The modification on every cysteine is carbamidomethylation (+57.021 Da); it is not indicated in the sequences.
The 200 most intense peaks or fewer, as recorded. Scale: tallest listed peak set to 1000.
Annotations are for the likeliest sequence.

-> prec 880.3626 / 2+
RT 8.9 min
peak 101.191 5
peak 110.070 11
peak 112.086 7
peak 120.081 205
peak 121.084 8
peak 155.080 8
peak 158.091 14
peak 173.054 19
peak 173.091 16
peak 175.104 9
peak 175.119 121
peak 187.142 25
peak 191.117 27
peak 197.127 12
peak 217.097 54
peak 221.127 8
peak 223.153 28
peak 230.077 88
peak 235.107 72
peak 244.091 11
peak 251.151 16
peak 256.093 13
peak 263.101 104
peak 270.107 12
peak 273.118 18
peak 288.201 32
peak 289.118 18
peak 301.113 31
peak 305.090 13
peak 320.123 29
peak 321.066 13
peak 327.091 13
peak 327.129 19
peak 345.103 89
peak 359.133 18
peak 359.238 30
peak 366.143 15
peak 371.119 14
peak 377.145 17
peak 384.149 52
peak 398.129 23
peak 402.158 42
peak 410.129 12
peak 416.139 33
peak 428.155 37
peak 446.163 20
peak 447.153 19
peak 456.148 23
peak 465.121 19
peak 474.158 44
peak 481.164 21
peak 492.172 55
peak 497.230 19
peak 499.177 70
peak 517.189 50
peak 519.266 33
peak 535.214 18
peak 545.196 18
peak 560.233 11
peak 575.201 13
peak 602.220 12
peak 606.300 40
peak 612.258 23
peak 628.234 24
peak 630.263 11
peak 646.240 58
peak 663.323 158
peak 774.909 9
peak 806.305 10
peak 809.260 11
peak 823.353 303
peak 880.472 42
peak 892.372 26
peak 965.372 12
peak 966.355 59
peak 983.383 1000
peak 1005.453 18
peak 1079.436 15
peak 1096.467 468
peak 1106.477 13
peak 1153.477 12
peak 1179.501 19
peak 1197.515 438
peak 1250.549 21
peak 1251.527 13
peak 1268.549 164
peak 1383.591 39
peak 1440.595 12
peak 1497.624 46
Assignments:
Imm-R-NH3: 112.086
Imm-F: 120.081
Imm-F isotope: 121.084
AT-H2O internal: 155.080
y1-NH3: 158.091
DG internal: 173.054
AT internal: 173.091
y1: 175.119
DGG internal: 230.077
a2: 235.107
GDA internal: 244.091
b2: 263.101
y2: 288.201
GGDA internal: 301.113
CGS internal: 305.090
b3: 320.123
CC internal: 321.066
DGGD internal: 345.103
b4-H2O: 359.133
y3: 359.238
b4: 377.145
CCGS internal: 465.121
b5-H2O: 474.158
b5: 492.172
y4: 519.266
b6-H2O: 545.196
y5: 606.300
b7-H2O: 646.240
y6: 663.323
y7: 823.353
y8-H2O: 965.372
y8-NH3: 966.355
y8: 983.383
y9-NH3: 1079.436
y9: 1096.467
y10-H2O: 1179.501
y10: 1197.515
y11-H2O: 1250.549
y11-NH3: 1251.527
y11: 1268.549
y12: 1383.591
y13: 1440.595
y14: 1497.624
First choice: FDGGDATICCGSCALR
P(correct): 0.99
Calculated mass: 1758.7124 Da
Precursor error: -1.0 ppm
Explained intensity: 80%
Backbone bonds with an ion: 14 of 15
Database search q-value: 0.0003
Precursor neutral mass: 1758.711 Da

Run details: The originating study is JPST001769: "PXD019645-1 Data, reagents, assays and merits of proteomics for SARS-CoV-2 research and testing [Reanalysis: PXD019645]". Proteins were cut into peptides with trypsin. The instrument used was Orbitrap Fusion Lumos.